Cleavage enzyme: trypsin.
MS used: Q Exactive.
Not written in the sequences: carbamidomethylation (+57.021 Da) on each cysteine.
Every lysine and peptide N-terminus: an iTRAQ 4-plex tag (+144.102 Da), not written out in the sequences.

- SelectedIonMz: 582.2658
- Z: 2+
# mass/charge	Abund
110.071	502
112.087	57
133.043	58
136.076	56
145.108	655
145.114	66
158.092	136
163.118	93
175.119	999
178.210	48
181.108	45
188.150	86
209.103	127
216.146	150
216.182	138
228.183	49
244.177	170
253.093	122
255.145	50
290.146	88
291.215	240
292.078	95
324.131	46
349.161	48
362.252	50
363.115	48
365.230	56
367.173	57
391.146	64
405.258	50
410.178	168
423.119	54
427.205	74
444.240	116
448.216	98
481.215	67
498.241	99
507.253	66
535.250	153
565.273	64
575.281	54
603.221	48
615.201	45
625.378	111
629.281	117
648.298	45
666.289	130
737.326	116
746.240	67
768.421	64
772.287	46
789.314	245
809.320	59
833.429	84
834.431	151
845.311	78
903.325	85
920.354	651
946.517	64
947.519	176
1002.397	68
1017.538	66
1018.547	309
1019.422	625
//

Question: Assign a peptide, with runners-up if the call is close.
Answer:
#1 VMCMAHDR	0.99

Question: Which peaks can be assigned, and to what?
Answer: y_1 at 175.119, cleaved tag at 145.108, y_7 at 920.354, imm(H) at 110.071, y_6 at 789.314, b_1 at 244.177, y_3-NH3 at 410.178, b_3 at 535.250, a_1 at 216.182, y_1-NH3 at 158.092, b_4 at 666.289, int. AH at 209.103, int. HD at 253.093, y_5 at 629.281, b_5 at 737.326, y_4 at 498.241, int. MC at 292.078, y_2 at 290.146, y_7-NH3 at 903.325, y_3 at 427.205, y_4-NH3 at 481.215, a_3 at 507.253, imm(C(cam)) at 133.043, imm(R-NH3) at 112.087, int. MCM at 423.119, int. CMA at 363.115, y_6-NH3 at 772.287, int. AHD at 324.131, int. AH-CO at 181.108